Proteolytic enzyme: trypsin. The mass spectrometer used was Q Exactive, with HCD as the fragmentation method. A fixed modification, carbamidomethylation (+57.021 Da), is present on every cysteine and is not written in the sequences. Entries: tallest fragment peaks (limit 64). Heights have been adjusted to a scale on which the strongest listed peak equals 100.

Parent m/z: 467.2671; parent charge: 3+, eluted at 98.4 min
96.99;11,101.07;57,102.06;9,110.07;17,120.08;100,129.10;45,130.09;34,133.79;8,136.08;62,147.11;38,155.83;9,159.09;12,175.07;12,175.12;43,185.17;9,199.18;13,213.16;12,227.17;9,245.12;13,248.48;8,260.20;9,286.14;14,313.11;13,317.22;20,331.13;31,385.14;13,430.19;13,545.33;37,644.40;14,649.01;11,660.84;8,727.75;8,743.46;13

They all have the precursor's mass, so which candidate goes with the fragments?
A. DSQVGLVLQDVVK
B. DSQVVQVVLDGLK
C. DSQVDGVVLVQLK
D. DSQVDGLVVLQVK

It's B: DSQVVQVVLDGLK. Matched b and y fragment ions: 3 for A, 8 for B, 4 for C and 3 for D.

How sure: secure, 99%
Assignments:
y1 147.11
y2 260.20
y3 317.22
y5 545.33
y6 644.40
y7 743.46
b3 331.13
b4 430.19
y1-H2O 129.10
y1-NH3 130.09
b3-H2O 313.11
a2 175.07
LDG internal 286.14
immonium Q 101.07